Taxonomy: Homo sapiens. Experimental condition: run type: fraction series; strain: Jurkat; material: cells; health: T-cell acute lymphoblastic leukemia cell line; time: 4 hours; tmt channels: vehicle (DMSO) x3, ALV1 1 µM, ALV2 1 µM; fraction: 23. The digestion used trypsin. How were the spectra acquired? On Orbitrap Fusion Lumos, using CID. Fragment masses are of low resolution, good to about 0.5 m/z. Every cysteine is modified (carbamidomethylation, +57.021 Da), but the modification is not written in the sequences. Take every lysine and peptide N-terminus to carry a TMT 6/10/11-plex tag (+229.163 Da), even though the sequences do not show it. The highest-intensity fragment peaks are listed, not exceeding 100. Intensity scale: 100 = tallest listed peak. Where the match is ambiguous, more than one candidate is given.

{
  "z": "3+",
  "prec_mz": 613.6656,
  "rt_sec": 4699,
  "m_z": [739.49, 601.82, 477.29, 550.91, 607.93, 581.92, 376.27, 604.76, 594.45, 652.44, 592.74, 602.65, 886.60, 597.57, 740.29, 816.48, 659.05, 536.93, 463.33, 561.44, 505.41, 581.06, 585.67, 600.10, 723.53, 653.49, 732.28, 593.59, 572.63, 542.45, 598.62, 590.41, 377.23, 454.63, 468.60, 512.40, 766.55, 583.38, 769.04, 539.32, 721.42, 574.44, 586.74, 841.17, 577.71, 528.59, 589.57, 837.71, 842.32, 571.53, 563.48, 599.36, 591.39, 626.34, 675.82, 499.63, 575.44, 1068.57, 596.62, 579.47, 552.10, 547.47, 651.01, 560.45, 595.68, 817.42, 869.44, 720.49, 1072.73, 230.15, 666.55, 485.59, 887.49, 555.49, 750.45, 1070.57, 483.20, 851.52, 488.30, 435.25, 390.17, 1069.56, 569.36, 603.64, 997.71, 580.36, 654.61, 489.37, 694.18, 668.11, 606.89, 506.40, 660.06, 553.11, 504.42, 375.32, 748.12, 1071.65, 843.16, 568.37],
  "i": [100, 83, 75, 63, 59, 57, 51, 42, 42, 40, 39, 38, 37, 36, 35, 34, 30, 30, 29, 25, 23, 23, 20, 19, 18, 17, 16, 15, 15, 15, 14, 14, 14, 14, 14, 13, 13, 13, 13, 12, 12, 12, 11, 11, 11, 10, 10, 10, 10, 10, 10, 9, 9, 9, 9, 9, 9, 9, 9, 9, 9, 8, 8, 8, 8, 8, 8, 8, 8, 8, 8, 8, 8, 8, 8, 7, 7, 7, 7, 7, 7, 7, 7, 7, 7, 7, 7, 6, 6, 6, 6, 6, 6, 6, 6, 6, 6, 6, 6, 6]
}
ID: NGSLTNHFSFEK
P(correct): 0.99
Modified residues: only the fixed ones
Molecular formula: C77[13C]8H129N19[15N]2O24
Error: +1.2 ppm
Explained intensity: 38%
Protein: Trifunctional purine biosynthetic protein adenosine-3 (GART, P22102)
Position in protein: 794-805
Observed mass: 1837.975 Da
Stretches of unproven order: N1-S3, L4-T5
Peak assignments: 376.27 y1, 505.41 y2, 652.44 y3, 739.49 y4, 886.60 y5, 512.40 y6^2+, 569.36 y7^2+, 488.30 b3, 816.48 b6, 477.29 b7^2+, 550.91 b8^2+, 594.45 b9^2+, 583.38 b4-18, 659.05 b10-18^2+, 723.53 b11-18^2+, 607.93 parent-18^3+, 377.23 y1 13C, 506.40 y2 13C, 653.49 y3 13C, 817.42 b6 13C, 887.49 y5 13C